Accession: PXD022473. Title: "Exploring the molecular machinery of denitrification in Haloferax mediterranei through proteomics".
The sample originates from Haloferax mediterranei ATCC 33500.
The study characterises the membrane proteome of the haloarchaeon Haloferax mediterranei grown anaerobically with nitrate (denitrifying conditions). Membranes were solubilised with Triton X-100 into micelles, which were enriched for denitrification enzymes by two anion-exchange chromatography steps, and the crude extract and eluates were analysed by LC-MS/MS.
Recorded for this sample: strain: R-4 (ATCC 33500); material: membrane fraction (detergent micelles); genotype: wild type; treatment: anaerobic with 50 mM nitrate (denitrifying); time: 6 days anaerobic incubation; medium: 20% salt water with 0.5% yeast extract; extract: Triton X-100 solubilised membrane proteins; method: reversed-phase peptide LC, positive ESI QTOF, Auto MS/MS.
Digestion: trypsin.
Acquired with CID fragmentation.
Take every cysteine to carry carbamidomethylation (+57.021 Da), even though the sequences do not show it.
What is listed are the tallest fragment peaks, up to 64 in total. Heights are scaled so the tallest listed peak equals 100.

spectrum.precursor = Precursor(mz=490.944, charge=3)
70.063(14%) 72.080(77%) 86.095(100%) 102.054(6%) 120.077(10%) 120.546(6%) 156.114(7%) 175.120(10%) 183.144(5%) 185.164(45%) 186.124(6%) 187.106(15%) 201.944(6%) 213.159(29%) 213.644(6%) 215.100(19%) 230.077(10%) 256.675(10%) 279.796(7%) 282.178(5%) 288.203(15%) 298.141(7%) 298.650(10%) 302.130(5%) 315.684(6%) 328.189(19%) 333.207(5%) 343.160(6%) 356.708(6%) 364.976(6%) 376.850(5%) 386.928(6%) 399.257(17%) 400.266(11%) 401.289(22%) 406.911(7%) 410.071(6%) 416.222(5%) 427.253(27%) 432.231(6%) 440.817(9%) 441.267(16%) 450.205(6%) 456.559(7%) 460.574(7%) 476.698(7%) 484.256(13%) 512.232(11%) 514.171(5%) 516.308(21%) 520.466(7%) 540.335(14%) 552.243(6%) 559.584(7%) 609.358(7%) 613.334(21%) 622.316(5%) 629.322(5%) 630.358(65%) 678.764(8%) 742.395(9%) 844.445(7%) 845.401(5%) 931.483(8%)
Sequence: LVDVISDVNDLIR
Confidence in the match: 99%
Monoisotopic mass: 1469.8090 Da | Protein match: Elongation factor 2 (tef2, I3R1H0) | Position in protein: 168-180 | Organism: Haloferax mediterranei | Neutral mass: 1469.810 Da
Interpreted peaks: 175.120 -> y(1) | 288.203 -> y(2) | 401.289 -> y(3) | 516.308 -> y(4) | 630.358 -> y(5) | 315.684 -> y(5)^2 | 844.445 -> y(7) | 931.483 -> y(8) | 213.159 -> b(2) | 328.189 -> b(3) | 427.253 -> b(4) | 540.335 -> b(5) | 742.395 -> b(7) | 613.334 -> y(5)-17 | 356.708 -> y(6)-17^2 | 609.358 -> b(6)-18 | 185.164 -> a(2) | 399.257 -> a(4) | 187.106 -> internal-VD-28 | 215.100 -> internal-VD | 230.077 -> internal-ND | 343.160 -> internal-NDL | 72.080 -> Imm-V | 86.095 -> Imm-L/I